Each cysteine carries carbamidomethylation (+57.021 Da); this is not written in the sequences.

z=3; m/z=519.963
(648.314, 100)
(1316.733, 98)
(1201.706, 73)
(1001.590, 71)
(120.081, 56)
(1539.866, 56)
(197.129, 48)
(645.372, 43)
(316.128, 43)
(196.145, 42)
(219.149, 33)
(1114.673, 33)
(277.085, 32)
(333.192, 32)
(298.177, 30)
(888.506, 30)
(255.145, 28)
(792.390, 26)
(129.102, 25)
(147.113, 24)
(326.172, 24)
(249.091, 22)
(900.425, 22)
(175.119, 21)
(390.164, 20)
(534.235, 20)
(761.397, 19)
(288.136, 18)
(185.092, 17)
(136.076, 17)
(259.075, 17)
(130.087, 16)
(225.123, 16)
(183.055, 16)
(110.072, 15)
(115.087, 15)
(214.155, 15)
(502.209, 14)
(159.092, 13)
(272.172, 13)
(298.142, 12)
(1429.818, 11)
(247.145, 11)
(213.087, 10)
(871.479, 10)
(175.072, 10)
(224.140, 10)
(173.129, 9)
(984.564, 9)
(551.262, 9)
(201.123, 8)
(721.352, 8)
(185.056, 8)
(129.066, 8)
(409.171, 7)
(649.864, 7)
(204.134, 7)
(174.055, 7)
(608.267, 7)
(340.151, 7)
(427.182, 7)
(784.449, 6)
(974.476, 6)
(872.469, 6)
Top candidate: QLDSLLSRPIYPR, probability 99%
Modified residues: none; Chemical formula: C70H116N20O20; Cleavages seen: 9 of 12; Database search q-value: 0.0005; Order taken from the database: S7-R8, P9-Y11
Peak assignments: 136.076 (imm(Y)); 175.119 (y1+); 214.155 (a2+); 224.140 (b2-H2O+); 225.123 (b2-NH3+); 255.145 (y2-NH3+); 272.172 (y2+); 340.151 (b3-NH3+); 427.182 (b4-NH3+); 645.372 (y5+); 649.864 (y11-H2O++); 784.449 (y6-NH3+); 871.479 (y7-NH3+); 888.506 (y7+); 984.564 (y8-NH3+); 1001.590 (y8+); 1114.673 (y9+); 1201.706 (y10+); 1316.733 (y11+); 1429.818 (y12+)

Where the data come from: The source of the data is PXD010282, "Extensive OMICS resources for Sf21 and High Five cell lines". The study covers Spodoptera frugiperda and Trichoplusia ni. Experimental condition: strain: Sf21; material: cells; extract: tryptic peptides, high pH reversed-phase prefractionated; method: MaxQuant Andromeda peak list, HCD FTMS. Peptides were produced with trypsin as the protease. Fragment peaks have been charge-reduced to 1+ wherever their charge could be determined.